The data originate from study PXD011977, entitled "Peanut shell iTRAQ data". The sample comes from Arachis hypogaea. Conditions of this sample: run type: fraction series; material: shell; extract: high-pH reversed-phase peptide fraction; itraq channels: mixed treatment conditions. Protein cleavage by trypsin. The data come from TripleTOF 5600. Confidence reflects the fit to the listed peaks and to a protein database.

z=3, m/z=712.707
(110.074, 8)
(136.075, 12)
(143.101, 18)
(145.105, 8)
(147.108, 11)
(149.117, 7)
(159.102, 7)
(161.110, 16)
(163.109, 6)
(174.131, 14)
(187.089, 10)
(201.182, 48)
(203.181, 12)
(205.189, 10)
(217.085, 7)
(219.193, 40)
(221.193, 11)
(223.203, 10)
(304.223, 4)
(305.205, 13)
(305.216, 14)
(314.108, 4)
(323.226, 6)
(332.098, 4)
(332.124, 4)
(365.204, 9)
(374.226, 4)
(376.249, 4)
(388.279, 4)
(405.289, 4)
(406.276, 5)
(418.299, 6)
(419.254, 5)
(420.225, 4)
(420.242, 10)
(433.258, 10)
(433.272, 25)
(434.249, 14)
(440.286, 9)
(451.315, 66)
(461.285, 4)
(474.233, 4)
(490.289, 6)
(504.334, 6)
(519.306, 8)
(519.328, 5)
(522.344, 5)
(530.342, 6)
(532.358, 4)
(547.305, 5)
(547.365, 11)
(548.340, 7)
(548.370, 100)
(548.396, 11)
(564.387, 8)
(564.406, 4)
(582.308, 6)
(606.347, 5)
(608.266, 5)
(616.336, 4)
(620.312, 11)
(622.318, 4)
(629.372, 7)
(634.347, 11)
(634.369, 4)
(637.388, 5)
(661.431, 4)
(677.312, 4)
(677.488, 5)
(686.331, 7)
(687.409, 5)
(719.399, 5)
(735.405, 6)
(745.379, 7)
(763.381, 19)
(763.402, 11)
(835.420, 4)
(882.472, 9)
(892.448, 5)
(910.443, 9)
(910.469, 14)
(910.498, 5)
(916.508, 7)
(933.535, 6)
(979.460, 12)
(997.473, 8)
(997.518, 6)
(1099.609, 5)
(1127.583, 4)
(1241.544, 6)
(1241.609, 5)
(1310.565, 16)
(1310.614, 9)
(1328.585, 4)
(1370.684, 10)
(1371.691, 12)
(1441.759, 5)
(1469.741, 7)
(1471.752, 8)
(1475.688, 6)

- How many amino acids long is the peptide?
  14 residues.

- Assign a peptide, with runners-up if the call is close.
  [iTRAQ8plex]-QGGSEFSEDSFIPK[iTRAQ8plex] (99%)

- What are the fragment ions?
  - y1, 451.32
- y2, 548.37
- b1, 433.27
- b2, 490.29
- b3, 547.31
- b4, 634.35
- b5, 763.38
- b6, 910.47
- b7, 997.47
- b9, 1241.54
- b10, 1328.59
- b11, 1475.69
- b4-18, 616.34
- b5-18, 745.38
- b6-18, 892.45
- b7-18, 979.46
- b10-18, 1310.57
- a3, 519.33
- a4, 606.35

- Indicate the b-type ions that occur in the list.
  b1, b2, b3, b4, b5, b6, b7, b9, b10 and b11.